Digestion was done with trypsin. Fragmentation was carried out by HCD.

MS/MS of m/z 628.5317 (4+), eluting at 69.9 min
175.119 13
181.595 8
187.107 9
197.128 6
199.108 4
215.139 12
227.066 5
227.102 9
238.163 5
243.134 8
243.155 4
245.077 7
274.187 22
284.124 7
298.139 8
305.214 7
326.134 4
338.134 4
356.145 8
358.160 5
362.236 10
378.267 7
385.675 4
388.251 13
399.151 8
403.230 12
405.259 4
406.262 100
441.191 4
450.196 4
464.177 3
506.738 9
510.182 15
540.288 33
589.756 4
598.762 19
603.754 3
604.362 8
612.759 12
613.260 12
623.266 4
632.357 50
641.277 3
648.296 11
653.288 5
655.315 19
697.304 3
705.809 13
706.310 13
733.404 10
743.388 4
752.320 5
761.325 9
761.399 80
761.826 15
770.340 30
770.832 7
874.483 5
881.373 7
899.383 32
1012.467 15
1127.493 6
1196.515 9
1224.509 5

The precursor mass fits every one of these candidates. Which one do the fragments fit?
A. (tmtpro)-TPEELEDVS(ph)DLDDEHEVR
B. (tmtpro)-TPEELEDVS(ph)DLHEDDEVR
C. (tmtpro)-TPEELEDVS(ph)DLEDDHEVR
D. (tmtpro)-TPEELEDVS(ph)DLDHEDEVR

(tmtpro)-TPEELEDVS(ph)DLEDDHEVR, labeled C. Match counts for b and y ions: 13 for A, 12 for B, 16 for C and 12 for D.

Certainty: high, 99%
Identified fragments: y(1) (175.119) | internal-PE-CO (199.108) | internal-EL-CO (215.139) | internal-ED-H2O (227.066) | internal-PE (227.102) | internal-EL (243.134) | internal-ED (245.077) | y(2) (274.187) | tag ion (305.214) | internal-PEE-H2O (338.134) | internal-PEE (356.145) | internal-LED (358.160) | a(1) (378.267) | y(6)^2 (385.675) | y(3) (403.230) | b(1) (406.262) | y(7)-H2O^2 (441.191) | y(7)^2 (450.196) | y(8)^2 (506.738) | y(4) (540.288) | y(10)-H3PO4^2 (598.762) | a(3) (604.362) | b(3) (632.357) | y(11)-H3PO4^2 (648.296) | y(5) (655.315) | y(12)-H3PO4^2 (705.809) | y(12)-H3PO4^2 13C (706.310) | a(4) (733.404) | b(4)-H2O (743.388) | b(4) (761.399) | y(6) (770.340) | b(5) (874.483) | y(7)-H2O (881.373) | y(7) (899.383) | y(8) (1012.467) | y(9) (1127.493) | y(10)-H3PO4 (1196.515)